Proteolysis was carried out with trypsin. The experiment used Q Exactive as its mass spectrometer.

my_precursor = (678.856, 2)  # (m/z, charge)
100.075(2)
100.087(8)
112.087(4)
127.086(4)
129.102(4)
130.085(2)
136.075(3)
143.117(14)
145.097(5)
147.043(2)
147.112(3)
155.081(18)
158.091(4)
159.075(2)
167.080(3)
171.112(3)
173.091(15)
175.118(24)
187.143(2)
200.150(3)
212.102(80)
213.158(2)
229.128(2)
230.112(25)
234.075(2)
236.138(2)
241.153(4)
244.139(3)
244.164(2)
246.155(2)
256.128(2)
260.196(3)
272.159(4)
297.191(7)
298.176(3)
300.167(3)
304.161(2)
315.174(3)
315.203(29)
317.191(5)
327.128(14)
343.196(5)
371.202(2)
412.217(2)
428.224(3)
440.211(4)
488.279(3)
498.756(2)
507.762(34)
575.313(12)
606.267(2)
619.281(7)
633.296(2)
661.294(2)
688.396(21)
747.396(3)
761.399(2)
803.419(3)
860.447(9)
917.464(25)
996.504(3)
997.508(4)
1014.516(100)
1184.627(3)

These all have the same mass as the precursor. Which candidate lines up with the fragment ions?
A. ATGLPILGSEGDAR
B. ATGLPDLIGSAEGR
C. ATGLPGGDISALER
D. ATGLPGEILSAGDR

Selected: C, ATGLPGGDISALER. b and y ions with a match: 9 for A, 8 for B, 14 for C and 9 for D.

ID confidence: very high
Assigned peaks:
mz,ion
112.09,immonium R-NH3
143.12,GL-CO internal
145.10,a(2)
155.08,b(2)-H2O
158.09,y(1)-NH3
159.08,TG internal
171.11,GL internal
173.09,b(2)
175.12,y(1)
212.10,b(3)-H2O
230.11,b(3)
272.16,TGL internal
304.16,y(2)
315.20,a(4)
327.13,PGGD internal
343.20,b(4)
440.21,PGGDI internal
488.28,y(4)
498.76,y(10)-H2O++
507.76,y(10)++
575.31,y(5)
688.40,y(6)
803.42,y(7)
860.45,y(8)
917.46,y(9)
996.50,y(10)-H2O
1014.52,y(10)
1184.63,y(12)